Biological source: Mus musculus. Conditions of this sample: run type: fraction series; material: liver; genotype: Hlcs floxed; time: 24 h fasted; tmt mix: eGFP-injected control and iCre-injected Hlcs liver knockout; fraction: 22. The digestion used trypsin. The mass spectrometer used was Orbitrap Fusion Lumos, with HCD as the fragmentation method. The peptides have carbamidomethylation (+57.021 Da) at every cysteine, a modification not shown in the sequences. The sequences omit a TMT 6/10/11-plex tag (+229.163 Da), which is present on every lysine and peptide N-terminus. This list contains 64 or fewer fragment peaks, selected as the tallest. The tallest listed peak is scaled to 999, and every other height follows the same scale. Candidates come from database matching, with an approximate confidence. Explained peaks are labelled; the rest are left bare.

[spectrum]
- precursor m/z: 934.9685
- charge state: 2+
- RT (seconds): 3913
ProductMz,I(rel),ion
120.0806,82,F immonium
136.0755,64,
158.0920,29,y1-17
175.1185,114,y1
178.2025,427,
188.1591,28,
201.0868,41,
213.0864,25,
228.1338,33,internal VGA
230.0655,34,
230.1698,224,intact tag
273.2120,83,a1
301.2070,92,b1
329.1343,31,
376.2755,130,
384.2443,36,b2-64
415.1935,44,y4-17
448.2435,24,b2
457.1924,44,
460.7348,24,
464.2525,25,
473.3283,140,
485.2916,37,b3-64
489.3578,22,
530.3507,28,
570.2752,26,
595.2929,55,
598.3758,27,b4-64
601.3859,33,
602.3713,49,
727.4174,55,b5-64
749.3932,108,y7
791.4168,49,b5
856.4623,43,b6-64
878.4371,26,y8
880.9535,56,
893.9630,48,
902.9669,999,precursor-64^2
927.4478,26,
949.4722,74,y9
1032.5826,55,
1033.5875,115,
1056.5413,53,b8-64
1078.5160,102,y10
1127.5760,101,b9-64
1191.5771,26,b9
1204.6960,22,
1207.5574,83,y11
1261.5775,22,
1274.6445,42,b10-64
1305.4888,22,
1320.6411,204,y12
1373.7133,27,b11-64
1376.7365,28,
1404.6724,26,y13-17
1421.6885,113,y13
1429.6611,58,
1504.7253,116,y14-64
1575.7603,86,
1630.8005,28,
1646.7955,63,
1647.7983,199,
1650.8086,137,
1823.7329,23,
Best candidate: AM[Oxidation]TLEEAEAFVGAER
Assignment confidence: near certain
Modifications: oxidation on M2
Error: +1.9 ppm
Observed mass: 1867.922 Da
Residues whose order the peaks leave open: F10-E14